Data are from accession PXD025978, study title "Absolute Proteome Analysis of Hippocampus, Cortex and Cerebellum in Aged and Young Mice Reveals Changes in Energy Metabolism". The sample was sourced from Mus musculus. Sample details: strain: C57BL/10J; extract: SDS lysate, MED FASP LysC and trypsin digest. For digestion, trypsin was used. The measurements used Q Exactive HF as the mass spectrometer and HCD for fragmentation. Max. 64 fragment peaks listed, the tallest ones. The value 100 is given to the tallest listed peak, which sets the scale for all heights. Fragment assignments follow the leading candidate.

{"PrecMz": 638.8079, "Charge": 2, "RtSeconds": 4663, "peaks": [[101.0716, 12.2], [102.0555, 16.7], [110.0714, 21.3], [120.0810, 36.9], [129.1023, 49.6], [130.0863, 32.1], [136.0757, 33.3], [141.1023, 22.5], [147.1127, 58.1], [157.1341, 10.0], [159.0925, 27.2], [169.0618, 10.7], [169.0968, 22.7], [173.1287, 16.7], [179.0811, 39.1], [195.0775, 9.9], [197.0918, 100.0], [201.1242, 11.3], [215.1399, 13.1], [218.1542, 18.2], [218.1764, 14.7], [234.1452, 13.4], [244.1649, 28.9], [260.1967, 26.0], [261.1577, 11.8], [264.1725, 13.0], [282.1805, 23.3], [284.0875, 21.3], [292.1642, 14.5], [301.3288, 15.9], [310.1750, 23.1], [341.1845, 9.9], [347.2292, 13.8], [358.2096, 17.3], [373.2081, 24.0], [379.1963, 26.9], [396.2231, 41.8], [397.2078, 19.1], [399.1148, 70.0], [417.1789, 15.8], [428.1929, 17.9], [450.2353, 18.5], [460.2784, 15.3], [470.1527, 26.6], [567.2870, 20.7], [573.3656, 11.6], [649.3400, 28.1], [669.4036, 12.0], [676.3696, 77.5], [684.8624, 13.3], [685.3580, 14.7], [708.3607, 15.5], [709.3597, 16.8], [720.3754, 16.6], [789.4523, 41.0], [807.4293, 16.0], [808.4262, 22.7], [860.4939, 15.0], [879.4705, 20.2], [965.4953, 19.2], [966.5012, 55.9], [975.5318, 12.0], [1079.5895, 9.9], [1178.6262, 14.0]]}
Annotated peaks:
147.11 → y1
260.20 → y2
460.28 → y4
573.37 → y5
676.37 → y6
789.45 → y7
860.49 → y8
975.53 → y9
129.10 → y1-H2O
130.09 → y1-NH3
169.06 → b2-H2O
284.09 → b3-H2O
399.11 → b4-H2O
470.15 → b5-H2O
102.06 → a1
417.18 → internal CLAE
Sequence: EGDDAICLAELK, 99%
PTMs: none; Mass error: -0.3 ppm; Intensity explained: 32%; Cleavages seen: 8 of 11; Order not fixed by the main ion series: E1-D3, A9-E10